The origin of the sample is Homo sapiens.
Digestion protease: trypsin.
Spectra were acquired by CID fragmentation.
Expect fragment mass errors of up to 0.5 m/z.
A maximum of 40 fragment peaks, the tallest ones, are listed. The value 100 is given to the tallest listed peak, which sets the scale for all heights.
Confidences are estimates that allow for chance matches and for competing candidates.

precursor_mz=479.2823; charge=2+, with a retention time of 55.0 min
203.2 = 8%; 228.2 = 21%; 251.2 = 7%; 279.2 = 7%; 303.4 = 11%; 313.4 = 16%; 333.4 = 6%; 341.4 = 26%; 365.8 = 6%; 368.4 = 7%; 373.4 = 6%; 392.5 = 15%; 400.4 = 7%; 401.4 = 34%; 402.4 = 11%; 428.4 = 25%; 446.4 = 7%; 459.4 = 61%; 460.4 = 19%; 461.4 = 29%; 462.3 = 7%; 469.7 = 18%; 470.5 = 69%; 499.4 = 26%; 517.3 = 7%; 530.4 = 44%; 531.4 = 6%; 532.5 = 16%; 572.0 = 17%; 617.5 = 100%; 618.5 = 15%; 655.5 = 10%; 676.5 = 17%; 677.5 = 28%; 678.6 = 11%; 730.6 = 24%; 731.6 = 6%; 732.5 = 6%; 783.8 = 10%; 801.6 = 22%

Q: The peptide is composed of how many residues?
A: 8 amino acid residues.

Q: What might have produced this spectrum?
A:
1) RALSVQQR (near certain, 98%)

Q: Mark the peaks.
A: 228.2 -> b2, 303.4 -> y2, 313.4 -> a3, 341.4 -> b3, 365.8 -> y6^2, 392.5 -> b7^2 or y7-H2O^2, 400.4 -> a4, 401.4 -> y7^2, 428.4 -> b4, 470.5 -> parent-H2O^2, 530.4 -> y4, 531.4 -> y4 M+1, 617.5 -> y5, 618.5 -> y5 M+1, 655.5 -> b6, 730.6 -> y6, 731.6 -> y6 M+1, 801.6 -> y7

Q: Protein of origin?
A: Neuropeptide FF receptor 2 (NPFFR2, Q9Y5X5), residues 32 to 39.